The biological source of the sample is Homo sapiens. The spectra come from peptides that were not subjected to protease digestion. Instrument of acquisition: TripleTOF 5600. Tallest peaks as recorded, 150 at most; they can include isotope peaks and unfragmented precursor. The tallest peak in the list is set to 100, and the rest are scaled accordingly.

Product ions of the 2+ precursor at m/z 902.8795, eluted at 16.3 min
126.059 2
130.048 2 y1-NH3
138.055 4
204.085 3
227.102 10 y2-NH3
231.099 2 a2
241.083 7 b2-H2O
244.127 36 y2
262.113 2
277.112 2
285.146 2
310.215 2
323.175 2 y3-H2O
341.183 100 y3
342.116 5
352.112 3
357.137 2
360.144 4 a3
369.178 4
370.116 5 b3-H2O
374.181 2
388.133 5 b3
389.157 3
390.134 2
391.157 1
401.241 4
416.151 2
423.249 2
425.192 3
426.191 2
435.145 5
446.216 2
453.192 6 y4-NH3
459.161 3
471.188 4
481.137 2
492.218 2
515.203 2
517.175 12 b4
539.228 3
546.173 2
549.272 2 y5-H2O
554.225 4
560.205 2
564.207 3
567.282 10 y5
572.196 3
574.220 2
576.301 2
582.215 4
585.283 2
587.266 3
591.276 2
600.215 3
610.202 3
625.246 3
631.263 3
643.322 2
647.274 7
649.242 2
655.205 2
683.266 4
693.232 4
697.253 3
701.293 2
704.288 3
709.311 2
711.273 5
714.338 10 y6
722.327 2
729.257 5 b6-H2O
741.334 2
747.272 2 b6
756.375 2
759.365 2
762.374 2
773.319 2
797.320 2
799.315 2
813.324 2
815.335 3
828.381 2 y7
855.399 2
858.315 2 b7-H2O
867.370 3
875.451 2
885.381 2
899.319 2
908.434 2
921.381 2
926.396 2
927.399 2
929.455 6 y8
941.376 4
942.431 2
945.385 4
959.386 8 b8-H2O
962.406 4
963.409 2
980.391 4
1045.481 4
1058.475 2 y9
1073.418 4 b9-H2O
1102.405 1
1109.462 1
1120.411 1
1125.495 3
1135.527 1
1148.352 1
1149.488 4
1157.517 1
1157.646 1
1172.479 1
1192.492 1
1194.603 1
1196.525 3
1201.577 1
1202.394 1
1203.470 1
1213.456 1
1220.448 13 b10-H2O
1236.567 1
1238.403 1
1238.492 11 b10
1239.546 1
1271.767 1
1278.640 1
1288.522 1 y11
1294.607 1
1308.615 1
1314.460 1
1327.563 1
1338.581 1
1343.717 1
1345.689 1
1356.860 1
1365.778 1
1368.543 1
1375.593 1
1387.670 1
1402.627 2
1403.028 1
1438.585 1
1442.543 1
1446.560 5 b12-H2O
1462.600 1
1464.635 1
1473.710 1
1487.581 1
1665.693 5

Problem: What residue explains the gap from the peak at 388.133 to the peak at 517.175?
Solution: With a residue mass of 129.043, glutamate (E) matches the gap of 129.042.

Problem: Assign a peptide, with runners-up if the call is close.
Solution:
1) EEEEETETNFPEPPQ (almost certain)

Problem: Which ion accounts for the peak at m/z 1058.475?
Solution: Peak m/z 1058.475 -> y9: the last 9 residues (ETNFPEPPQ), charge 1+.

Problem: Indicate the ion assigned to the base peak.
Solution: The signal at m/z 341.183 corresponds to y3, namely the last 3 residues (PPQ), charge 1+.

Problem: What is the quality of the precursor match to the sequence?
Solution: Computed m/z 902.8734, giving +6.7 ppm error.